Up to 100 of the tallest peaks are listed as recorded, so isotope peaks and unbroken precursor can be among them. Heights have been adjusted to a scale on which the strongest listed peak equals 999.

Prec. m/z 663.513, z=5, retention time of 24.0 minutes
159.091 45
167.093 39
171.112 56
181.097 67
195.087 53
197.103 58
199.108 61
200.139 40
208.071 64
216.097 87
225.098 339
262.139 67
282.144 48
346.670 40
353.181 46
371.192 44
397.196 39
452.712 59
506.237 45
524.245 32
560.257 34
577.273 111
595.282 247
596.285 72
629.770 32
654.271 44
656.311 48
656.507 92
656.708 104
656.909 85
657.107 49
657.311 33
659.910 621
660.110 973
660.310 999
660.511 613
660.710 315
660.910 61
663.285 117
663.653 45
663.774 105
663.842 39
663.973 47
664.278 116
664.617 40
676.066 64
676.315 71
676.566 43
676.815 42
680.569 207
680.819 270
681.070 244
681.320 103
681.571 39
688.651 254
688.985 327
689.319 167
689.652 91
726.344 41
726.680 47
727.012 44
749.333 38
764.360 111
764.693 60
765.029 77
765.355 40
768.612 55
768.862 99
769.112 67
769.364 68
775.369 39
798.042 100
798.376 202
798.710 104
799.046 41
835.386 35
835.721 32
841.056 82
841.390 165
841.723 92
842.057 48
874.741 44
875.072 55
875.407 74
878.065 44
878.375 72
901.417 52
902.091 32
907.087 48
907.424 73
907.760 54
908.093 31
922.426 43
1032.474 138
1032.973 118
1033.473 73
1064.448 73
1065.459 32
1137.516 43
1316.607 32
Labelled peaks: y2 +DK 262.139, y6 749.333, y7 +E 878.375, y8 +W 1064.448, y10(2+) +GH 629.770, y17(2+) 1032.474, y17(3+) 688.651, y18(3+) +I 726.344, y19(3+) +N 764.360, y20(3+) +T 798.042, y21(3+) +E 841.056, y22(3+) +T 874.741, y23(3+) +P 907.087, b2 +SH 225.098, b5 +PTT 524.245, b6 +A 595.282, b7(2+) +P 346.670, b8(2+) +T 397.196, b9 +E 922.426, b11 +TN 1137.516, b5-H2O 506.237, b6-H2O 577.273, b8-H2O 775.369, b9-H2O(2+) 452.712, b11-H2O(2+) 560.257, a2 197.103, precursor-H2O(5+) 659.910, precursor-NH3(5+) 660.110, GH-CO internal 167.093, PT-CO internal 171.112, PT-H2O internal 181.097, GH internal 195.087, PT internal 199.108, TN internal 216.097, PTTA internal 371.192, imm. W 159.091, b6 isotope 596.285, precursor-NH3(5+) isotope 660.310, precursor-NH3(5+) 2nd isotope 660.511, precursor-NH3(5+) 3rd isotope 660.710, y17(3+) isotope 688.985, y17(3+) 2nd isotope 689.319, y17(3+) 3rd isotope 689.652, y18(3+) isotope 726.680, y18(3+) 2nd isotope 727.012, y19(3+) isotope 764.693, y19(3+) 2nd isotope 765.029, y20(3+) isotope 798.376, y20(3+) 2nd isotope 798.710, y20(3+) 3rd isotope 799.046, y21(3+) isotope 841.390, y21(3+) 2nd isotope 841.723, y21(3+) 3rd isotope 842.057, y22(3+) isotope 875.072, y22(3+) 2nd isotope 875.407, y23(3+) isotope 907.424, y23(3+) 2nd isotope 907.760, y23(3+) 3rd isotope 908.093, y17(2+) isotope 1032.973, y17(2+) 2nd isotope 1033.473, y8 isotope 1065.459
Matches: {"SHPTTAPTETNIPQRPTPEGHWETQEEDK": 0.99}
Modifications: none; Molecular formula: C141H213N41O52; Calculated monoisotopic mass: 3312.5283 Da; Matched intensity: 74%; Cleavages seen: 14 of 28; Neutral mass: 3312.529 Da; Stretches of unproven order: S1-H2, P3-T5, P13-E19, G20-H21, T24-E27, D28-K29

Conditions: The proteins underwent trypsin digestion. Peptides were fragmented with HCD.